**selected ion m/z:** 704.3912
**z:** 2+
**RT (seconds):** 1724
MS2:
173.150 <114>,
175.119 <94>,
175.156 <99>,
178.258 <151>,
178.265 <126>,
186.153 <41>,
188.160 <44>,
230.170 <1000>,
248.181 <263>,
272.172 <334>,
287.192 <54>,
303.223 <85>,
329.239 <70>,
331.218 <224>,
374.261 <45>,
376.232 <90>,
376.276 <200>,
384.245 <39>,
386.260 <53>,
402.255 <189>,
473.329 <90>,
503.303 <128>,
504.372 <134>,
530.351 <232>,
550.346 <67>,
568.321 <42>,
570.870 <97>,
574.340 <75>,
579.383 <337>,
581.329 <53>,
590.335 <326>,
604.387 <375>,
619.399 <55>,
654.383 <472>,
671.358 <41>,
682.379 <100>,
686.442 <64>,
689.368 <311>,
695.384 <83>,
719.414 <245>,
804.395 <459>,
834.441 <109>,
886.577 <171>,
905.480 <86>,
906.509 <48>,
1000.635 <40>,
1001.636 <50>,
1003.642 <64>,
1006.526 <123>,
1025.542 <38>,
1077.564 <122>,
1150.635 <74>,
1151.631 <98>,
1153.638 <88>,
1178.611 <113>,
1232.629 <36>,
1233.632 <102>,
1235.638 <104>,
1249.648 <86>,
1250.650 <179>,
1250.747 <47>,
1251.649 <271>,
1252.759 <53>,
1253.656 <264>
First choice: [+229.1629]-TATADDK[+100.0160]K[+229.1629]
Confidence: fairly high
PTMs: a TMT 6/10/11-plex tag on the N-terminus, succinylation on K7 and a TMT 6/10/11-plex tag on K8
Calculated monoisotopic mass: 1406.7659 Da
Matched intensity: 42%
Bonds covered: 7 of 7
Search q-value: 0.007
Measured neutral mass: 1406.768 Da
Annotated peaks: 230.170 [intact tag]; 303.223 [a1]; 331.218 [b1]; 374.261 [a2]; 376.276 [y1]; 384.245 [b2-H2O]; 402.255 [b2]; 503.303 [b3]; 574.340 [b4]; 604.387 [y2]; 671.358 [b5-H2O]; 689.368 [b5]; 695.384 [precursor-H2O++]; 719.414 [y3]; 804.395 [b6]; 834.441 [y4]; 905.480 [y5]; 1006.526 [y6]; 1077.564 [y7]

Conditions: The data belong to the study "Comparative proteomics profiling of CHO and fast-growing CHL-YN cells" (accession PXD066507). Organism of origin: Cricetulus griseus. Sample details: tmt channels: CHO-K1-IgG cells, CHL-YN-IgG cells, lung tissue (triplicates); fraction: 12. enzyme=trypsin. Acquisition details: instrument Orbitrap Fusion Lumos, fragmentation HCD.